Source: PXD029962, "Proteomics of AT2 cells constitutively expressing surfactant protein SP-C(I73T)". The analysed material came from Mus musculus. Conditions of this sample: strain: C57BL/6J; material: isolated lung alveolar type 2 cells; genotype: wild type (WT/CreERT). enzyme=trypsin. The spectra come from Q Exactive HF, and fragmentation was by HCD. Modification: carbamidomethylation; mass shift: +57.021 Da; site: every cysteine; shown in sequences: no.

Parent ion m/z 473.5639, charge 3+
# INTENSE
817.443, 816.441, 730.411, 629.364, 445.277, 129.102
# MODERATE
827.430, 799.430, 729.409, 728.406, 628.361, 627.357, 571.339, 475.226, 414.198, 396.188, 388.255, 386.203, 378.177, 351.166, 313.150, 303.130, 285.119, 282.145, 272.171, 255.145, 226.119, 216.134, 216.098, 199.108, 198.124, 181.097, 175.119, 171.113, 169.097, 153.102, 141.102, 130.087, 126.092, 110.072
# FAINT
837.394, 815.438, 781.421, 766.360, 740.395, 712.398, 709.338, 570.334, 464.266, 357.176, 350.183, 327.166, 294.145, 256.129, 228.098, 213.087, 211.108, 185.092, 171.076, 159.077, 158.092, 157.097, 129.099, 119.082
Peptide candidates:
1. GKPSPDAGPHGQDR | 70%
2. something else | 30%
Peak assignments: 175.12: y1, 475.23: y4, 169.10: b2-NH3, 110.07: imm H, 837.39: y8, 709.34: y6, 766.36: y7, 327.17: b7²⁺, 158.09: y1-NH3